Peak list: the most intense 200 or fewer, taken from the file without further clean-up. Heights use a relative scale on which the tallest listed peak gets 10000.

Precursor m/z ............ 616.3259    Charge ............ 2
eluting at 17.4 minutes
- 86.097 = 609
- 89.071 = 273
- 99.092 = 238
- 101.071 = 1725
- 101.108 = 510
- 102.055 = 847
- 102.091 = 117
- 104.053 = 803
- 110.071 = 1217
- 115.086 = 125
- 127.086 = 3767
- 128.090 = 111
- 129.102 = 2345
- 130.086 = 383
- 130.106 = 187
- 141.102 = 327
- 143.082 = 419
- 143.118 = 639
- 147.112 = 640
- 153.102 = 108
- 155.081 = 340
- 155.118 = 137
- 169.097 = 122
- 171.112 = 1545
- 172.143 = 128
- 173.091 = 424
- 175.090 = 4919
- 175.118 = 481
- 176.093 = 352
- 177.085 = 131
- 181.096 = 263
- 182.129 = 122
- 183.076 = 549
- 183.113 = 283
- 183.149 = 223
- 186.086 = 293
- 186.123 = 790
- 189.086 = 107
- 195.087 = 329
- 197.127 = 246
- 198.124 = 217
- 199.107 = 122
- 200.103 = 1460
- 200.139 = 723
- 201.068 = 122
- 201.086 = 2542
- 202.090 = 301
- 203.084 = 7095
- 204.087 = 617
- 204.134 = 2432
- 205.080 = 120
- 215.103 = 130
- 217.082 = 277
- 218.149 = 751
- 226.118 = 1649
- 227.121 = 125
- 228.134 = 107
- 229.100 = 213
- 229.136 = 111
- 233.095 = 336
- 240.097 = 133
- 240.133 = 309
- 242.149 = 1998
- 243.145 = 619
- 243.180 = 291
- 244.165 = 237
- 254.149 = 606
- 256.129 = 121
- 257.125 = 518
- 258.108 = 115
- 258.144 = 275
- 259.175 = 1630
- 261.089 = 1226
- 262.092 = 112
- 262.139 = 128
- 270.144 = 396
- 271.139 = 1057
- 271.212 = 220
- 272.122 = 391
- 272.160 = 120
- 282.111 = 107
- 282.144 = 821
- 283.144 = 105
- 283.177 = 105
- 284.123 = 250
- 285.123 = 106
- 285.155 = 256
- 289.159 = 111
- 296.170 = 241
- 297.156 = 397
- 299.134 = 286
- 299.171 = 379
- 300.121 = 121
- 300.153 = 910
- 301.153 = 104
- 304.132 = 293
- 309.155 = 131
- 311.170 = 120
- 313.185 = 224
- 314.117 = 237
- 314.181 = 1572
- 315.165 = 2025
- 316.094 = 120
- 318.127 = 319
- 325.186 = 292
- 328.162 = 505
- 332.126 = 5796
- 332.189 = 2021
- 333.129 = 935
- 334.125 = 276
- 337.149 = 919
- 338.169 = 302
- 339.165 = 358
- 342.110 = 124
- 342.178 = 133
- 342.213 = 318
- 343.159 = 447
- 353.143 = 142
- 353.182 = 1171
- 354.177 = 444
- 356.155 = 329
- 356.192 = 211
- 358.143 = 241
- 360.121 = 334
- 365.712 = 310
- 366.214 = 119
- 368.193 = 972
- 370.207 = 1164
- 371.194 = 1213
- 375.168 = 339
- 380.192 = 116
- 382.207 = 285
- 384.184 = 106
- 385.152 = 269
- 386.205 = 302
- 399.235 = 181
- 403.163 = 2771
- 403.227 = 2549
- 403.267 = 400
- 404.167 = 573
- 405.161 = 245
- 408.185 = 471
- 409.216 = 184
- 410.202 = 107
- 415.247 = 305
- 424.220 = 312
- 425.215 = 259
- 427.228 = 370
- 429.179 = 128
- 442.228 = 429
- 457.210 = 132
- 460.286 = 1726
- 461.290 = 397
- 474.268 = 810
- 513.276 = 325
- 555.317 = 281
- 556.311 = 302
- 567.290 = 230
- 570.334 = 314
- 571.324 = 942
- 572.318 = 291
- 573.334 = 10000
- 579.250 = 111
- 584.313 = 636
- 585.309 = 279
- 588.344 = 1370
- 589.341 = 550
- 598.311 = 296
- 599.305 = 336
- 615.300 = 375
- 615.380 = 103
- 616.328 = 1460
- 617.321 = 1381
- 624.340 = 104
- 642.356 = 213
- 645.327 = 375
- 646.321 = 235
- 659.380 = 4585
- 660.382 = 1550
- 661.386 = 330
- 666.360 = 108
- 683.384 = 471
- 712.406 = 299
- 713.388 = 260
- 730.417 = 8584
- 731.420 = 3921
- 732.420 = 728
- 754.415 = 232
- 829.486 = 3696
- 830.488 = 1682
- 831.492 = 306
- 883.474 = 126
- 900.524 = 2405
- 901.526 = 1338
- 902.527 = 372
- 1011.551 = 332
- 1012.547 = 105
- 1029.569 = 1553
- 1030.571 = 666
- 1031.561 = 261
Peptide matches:
- AMEAVAAQGK(+57.02)AK | probable, 90%
Calculated monoisotopic mass: 1230.6391 Da; Matched intensity: 60%; Neutral mass: 1230.637 Da; Residues the ladder does not order: A1-M2
Annotated peaks: y1 at 147.112 | y2 at 218.149 | y3 at 403.267 | y4 at 460.286 | y5 at 588.344 | y6 at 659.380 | y7 at 730.417 | y7^2 at 365.712 | y8 at 829.486 | y8^2 at 415.247 | y9 at 900.524 | y10 at 1029.569 | b2 at 203.084 | b3 at 332.126 | b4 at 403.163 | y1-18 at 129.102 | y1-17 at 130.086 | y2-18 at 200.139 | y6-17 at 642.356 | y7-17 at 713.388 | y10-18 at 1011.551 | b3-18 at 314.117 | b4-18 at 385.152 | a2 at 175.090 | a3 at 304.132 | a4 at 375.168 | parent^2 at 616.328 | int(AA-28) at 115.086 | int(AA) at 143.082 | int(AV-28) at 143.118 | int(AV) at 171.112 | int(EA-28) at 173.091 | int(EA-18) at 183.076 | int(QG) at 186.086 | int(AQ) at 200.103 | int(EA) at 201.086 | int(ME-28) at 233.095 | int(AVA) at 242.149 | int(GK(+57.02)) at 243.145 | int(AQG) at 257.125 | int(ME) at 261.089 | int(AAQ) at 271.139 | int(EAV-18) at 282.144 | int(EAV) at 300.153 | int(AVAA) at 313.185 | int(GK(+57.02)A) at 314.181 | int(AAQG) at 328.162 | int(VAAQ) at 370.207 | int(EAVA) at 371.194 | Imm-Q at 101.071 | Imm-K at 101.108 | Imm-E at 102.055 | Imm-M at 104.053 | y1-18 13C at 130.106 | a2 13C at 176.093 | int(EA) 13C at 202.090 | b2 13C at 204.087 | int(ME) 13C at 262.092 | int(EAV-18) 13C at 283.144 | int(EAV) 13C at 301.153 | b3 13C at 333.129 | y7^2 13C at 366.214 | b4 13C at 404.167 | y4 13C at 461.290 | y6 13C at 660.382 | y6 13C2 at 661.386 | y7 13C at 731.420 | y7 13C2 at 732.420 | y8 13C at 830.488 | y8 13C2 at 831.492 | y9 13C at 901.526 | y9 13C2 at 902.527 | y10-18 13C at 1012.547 | y10 13C at 1030.571

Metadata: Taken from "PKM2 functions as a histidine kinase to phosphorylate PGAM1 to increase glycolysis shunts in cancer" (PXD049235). Derived from Homo sapiens. Sample conditions: strain: A549; material: cells; extract: PGAM1 immunoprecipitate, in-gel digest. Digestion protease: trypsin. Setup: Q Exactive HF, HCD.